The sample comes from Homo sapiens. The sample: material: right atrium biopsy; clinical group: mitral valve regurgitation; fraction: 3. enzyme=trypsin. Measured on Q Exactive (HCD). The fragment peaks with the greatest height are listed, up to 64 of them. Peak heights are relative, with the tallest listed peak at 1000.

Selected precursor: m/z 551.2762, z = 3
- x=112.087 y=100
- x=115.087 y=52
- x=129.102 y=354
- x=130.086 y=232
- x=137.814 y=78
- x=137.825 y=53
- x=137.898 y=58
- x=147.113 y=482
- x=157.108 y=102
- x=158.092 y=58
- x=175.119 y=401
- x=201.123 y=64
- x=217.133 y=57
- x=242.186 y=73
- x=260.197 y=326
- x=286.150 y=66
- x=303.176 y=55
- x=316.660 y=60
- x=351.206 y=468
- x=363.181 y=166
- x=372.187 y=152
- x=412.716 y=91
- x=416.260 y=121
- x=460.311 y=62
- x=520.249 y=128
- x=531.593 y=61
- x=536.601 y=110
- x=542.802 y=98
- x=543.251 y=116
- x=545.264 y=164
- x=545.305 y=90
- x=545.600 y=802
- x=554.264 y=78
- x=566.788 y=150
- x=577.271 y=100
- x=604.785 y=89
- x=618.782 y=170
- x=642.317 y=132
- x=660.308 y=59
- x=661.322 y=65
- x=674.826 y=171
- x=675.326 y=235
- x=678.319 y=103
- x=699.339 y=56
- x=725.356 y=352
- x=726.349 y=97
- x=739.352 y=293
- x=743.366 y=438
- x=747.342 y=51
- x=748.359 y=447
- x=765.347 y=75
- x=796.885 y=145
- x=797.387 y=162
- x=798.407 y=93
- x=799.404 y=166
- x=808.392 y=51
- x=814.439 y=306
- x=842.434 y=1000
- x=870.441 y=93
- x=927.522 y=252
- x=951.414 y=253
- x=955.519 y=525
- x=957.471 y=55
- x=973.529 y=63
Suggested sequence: RFSEGTSADREIQR
Assignment confidence: very high
PTMs: none
Molecular formula: C67H110N24O25
Mass error: -0.4 ppm
Backbone bonds with an ion: 11 of 13
Protein match: 26S proteasome regulatory subunit 10B (PSMC6, P62333)
Residues: 242-255
Neutral mass: 1650.807 Da
Peak labels: 112.087: imm. R-NH3, 157.108: y1-H2O, 158.092: y1-NH3, 175.119: y1, 286.150: y2-NH3, 303.176: y2, 351.206: y5^2, 416.260: y3, 520.249: b4, 545.305: y4, 545.600: precursor-NH3^3, 554.264: b10^2, 566.788: y10^2, 577.271: b5, 618.782: b11^2, 660.308: b6-H2O, 674.826: y12^2, 675.326: b12^2, 678.319: b6, 739.352: b13^2, 747.342: b7-H2O, 748.359: y13^2, 765.347: b7, 799.404: y6-NH3, 870.441: y7-NH3, 951.414: b9, 957.471: y8-NH3
Probably co-isolated: REQEVTVLK (2+), giving 147.113: y1, 260.197: y2, 460.311: y4, 543.251: b4, 642.317: b5, 743.366: b6, 842.434: b7, 955.519: b8